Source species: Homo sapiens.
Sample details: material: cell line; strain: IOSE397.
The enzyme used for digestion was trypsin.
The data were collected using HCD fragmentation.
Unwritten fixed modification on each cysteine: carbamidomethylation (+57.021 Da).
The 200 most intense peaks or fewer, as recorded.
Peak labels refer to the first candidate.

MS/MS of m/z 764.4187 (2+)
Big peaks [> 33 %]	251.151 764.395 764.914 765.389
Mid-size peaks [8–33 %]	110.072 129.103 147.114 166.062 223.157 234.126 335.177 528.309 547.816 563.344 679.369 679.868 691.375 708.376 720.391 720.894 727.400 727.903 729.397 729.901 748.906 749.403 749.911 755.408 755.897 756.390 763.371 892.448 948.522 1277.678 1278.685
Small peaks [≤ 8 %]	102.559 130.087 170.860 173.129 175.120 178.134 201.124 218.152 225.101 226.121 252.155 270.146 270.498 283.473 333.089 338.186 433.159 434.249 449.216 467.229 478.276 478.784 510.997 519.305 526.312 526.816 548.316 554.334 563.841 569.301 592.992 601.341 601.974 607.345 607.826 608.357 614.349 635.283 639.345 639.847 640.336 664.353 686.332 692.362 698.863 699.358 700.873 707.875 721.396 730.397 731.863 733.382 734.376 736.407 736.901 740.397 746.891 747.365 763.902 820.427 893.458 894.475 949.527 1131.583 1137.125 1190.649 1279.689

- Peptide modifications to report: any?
  Negative.

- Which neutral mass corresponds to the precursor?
  First m/z − 1.00728, then × 2: 1526.823 Da.

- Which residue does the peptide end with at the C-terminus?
  Lysine [K].

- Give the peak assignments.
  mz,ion
251.151,b2
1277.678,y11
755.897,precursor-NH3++
110.072,immonium H
1278.685,y11 iso1
129.103,y1-H2O
755.408,precursor-H2O++
147.114,y1
223.157,a2
948.522,y8
335.177,y3
949.527,y8 iso1
467.229,b4
1279.689,y11 iso2
707.875,y12++
338.186,b3
820.427,y7
252.155,b2 iso1
434.249,y4
1190.649,y10
639.847,y11++ iso1
639.345,y11++
130.087,y1-NH3
449.216,b4-H2O
698.863,y12-H2O++
225.101,HS internal
699.358,y12-H2O++ iso1

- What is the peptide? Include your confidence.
  LHSEIKEKEVGMK
Estimated confidence: 0.99